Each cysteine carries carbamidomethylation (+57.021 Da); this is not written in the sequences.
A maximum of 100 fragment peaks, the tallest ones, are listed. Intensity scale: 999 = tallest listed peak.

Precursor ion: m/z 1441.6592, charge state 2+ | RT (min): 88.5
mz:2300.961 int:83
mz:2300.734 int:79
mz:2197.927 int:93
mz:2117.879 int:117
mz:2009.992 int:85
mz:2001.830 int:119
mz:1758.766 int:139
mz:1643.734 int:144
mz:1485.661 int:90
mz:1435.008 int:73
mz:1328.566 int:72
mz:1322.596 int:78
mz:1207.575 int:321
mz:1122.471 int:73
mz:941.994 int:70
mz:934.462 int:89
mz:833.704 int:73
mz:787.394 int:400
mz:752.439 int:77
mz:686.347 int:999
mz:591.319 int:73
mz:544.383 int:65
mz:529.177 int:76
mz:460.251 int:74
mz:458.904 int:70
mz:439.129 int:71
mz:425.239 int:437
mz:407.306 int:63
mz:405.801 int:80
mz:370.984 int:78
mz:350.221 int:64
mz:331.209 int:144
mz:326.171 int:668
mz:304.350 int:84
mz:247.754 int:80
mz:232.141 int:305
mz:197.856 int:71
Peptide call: EIPVEVVDNEDGTYDCLFTPEEVGR - near certain, 99%
Chemical formula: C124H188N30O47S; Mass error: +2.6 ppm; Bonds covered: 11 of 24; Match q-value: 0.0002; Precursor neutral mass: 2881.304 Da
Annotation:
y2 +GR	232.141
y3 +V	331.209
y4 +E	460.251
y6 +PE	686.347
y7 +T	787.394
y8 +F	934.462
y10 +CL	1207.575
y11 +D	1322.596
y12 +Y	1485.661
y14 +GT	1643.734
y15 +D	1758.766
y19-H2O	2197.927
PVE internal	326.171
PVEV internal	425.239
YDC internal	439.129

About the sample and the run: Protease used: trypsin. MS used: Q Exactive.